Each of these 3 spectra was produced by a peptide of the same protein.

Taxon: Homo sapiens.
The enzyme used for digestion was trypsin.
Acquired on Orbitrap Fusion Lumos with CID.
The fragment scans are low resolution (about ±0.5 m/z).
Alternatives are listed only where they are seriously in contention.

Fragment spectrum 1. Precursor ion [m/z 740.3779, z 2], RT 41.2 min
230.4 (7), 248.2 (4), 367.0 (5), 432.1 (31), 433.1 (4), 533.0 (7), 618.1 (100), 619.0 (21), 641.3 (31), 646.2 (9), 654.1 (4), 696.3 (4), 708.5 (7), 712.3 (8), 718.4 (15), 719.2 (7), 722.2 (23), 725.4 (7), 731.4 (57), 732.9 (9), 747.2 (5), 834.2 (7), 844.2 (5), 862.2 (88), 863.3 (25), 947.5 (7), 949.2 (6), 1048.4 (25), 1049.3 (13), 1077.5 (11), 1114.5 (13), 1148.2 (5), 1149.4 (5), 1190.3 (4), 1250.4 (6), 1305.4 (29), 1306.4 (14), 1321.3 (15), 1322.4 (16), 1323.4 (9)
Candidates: {"[+229.1629]-SDTLTDSQIDR": "confident, 99%"}
Peak annotations: 367.0 (y6 2+), 432.1 (b2), 433.1 (b2 M+1), 533.0 (b3), 618.1 (y5), 619.0 (y5 M+1), 646.2 (b4), 731.4 (precursor-H2O 2+), 747.2 (b5), 834.2 (y7), 844.2 (b6-H2O), 862.2 (b6), 863.3 (b6 M+1), 947.5 (y8), 949.2 (b7), 1048.4 (y9), 1049.3 (y9 M+1), 1077.5 (b8), 1190.3 (b9), 1305.4 (b10), 1306.4 (b10 M+1)

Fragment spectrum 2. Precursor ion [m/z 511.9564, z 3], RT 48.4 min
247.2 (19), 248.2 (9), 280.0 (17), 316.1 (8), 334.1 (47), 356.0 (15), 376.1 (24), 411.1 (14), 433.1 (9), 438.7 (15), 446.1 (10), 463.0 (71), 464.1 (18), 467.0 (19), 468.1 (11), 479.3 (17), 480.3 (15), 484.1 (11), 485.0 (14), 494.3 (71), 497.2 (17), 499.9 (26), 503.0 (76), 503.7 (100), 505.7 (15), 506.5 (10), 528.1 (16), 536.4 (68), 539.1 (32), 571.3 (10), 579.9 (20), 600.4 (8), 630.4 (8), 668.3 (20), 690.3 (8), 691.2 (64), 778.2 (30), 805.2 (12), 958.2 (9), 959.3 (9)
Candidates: {"[+229.1629]-QELDENISK[+229.1629]": "confident, 98%"}
Peak annotations: 376.1 (y1), 463.0 (y2), 464.1 (y2 M+1), 536.4 (b7 2+), 579.9 (b8 2+ or y8-H2O 2+), 600.4 (b3), 690.3 (y4)

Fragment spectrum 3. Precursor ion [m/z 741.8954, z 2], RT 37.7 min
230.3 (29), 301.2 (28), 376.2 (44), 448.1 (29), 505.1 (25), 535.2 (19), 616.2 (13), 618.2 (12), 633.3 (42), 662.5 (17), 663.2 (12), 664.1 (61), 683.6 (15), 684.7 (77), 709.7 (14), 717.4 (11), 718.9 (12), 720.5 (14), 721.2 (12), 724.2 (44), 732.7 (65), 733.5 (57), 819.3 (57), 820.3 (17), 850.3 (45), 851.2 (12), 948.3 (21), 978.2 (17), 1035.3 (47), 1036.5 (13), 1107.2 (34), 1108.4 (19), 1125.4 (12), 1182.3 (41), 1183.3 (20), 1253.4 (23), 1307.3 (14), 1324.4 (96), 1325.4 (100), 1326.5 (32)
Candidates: {"[+229.1629]-AFSEGEQEK[+229.1629]": "confident, 99%"}
Peak annotations: 301.2 (b1), 376.2 (y1), 448.1 (b2), 505.1 (y2), 535.2 (b3), 616.2 (y3-NH3), 633.3 (y3), 664.1 (b4), 721.2 (b5), 732.7 (precursor-H2O 2+), 819.3 (y5), 820.3 (y5 M+1), 850.3 (b6), 851.2 (b6 M+1), 948.3 (y6), 978.2 (b7), 1035.3 (y7), 1036.5 (y7 M+1), 1107.2 (b8), 1108.4 (b8 M+1), 1182.3 (y8), 1183.3 (y8 M+1)

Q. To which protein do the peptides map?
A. Probable helicase senataxin (SETX, Q7Z333).